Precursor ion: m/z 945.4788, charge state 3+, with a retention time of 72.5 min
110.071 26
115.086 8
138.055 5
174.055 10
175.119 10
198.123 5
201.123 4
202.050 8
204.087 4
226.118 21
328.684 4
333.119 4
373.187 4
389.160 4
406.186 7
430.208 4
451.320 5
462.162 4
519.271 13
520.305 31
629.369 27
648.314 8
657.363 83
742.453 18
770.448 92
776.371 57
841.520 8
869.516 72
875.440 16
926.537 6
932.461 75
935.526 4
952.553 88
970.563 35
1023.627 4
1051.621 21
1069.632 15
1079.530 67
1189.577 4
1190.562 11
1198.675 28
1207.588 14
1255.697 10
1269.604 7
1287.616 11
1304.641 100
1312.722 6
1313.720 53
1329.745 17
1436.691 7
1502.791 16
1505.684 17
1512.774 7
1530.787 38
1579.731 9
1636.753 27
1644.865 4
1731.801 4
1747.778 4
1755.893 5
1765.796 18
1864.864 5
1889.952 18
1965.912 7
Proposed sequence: [TMTpro]-TNHLVTVEGGW[Dioxidation]PQFGVGAEIC[Carbamidomethyl]AR [90%]
Chemical formula: C118[13C]7H193N33[15N]2O38S
Theoretical neutral mass: 2833.4142 Da
Mass error: +0.1 ppm
Matched intensity: 87%
Bonds covered: 19 of 22
Protein's organism: Rattus norvegicus
Fragment assignments: 110.07 is imm H; 175.12 is y1; 198.12 is PQ-CO internal; 201.12 is VT internal; 226.12 is PQ internal; 333.12 is GGW[Dioxidation] internal; 373.19 is PQF internal; 389.16 is y3-NH3; 406.19 is y3; 430.21 is PQFG internal; 462.16 is EGGW[Dioxidation] internal; 519.27 is y4; 520.31 is b2; 629.37 is a3; 648.31 is y5; 657.36 is b3; 742.45 is a4; 770.45 is b4; 776.37 is y7; 841.52 is a5; 869.52 is b5; 875.44 is y8; 932.46 is y9; 952.55 is b6-H2O; 970.56 is b6; 1051.62 is b7-H2O; 1069.63 is b7; 1079.53 is y10; 1189.58 is y11-H2O; 1190.56 is y11-NH3; 1198.68 is b8; 1207.59 is y11; 1255.70 is b9; 1287.62 is y12-NH3; 1304.64 is y12; 1312.72 is b10; 1502.79 is a11; 1505.68 is y13-NH3; 1512.77 is b11-H2O; 1530.79 is b11; 1579.73 is y14; 1636.75 is y15; 1747.78 is y16-H2O; 1755.89 is b13; 1765.80 is y16; 1864.86 is y17; 1965.91 is y18

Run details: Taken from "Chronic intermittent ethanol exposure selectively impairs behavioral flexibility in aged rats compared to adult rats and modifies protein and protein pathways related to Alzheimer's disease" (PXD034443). Organism(s): Rattus norvegicus. Experimental condition: material: hippocampus; time: aged (70 weeks old at start); tmt mix: ethanol gavage and water gavage rats; fraction: 17. Digestion protease: trypsin. Instrument: Q Exactive HF.